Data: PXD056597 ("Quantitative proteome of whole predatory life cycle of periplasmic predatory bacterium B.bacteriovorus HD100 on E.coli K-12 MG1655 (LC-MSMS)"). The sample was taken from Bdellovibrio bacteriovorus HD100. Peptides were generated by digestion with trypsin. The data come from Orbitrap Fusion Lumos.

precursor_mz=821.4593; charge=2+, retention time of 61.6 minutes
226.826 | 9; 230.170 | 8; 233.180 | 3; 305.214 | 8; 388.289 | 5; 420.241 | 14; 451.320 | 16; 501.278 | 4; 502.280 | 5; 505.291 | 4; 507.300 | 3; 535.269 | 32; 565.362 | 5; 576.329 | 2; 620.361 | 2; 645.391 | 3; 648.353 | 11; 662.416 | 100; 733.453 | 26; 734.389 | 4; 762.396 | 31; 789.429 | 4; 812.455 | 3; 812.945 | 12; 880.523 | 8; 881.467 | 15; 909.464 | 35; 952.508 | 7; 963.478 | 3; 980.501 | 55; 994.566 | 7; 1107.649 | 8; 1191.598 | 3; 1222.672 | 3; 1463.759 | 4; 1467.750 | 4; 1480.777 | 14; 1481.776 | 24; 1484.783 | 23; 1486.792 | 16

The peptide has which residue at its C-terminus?
Lysine [K].

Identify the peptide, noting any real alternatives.
(tmtpro)-DDLNFAPNK(tmtpro) (secure, 99%)

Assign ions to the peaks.
451.32	y1 +K(tmtpro)
565.36	y2 +N
662.42	y3 +P
733.45	y4 +A
880.52	y5 +F
994.57	y6 +N
1107.65	y7 +L
1222.67	y8 +D
420.24	b1 +(tmtpro)-D
535.27	b2 +D
648.35	b3 +L
762.40	b4 +N
909.46	b5 +F
980.50	b6 +A
1191.60	b8 +PN
645.39	y3-NH3
963.48	b6-NH3
620.36	a3
881.47	a5
952.51	a6
812.46	precursor-H2O^2+
812.95	precursor-NH3^2+
305.21	tag ion

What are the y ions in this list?
y1, y2, y3, y4, y5, y6, y7 and y8.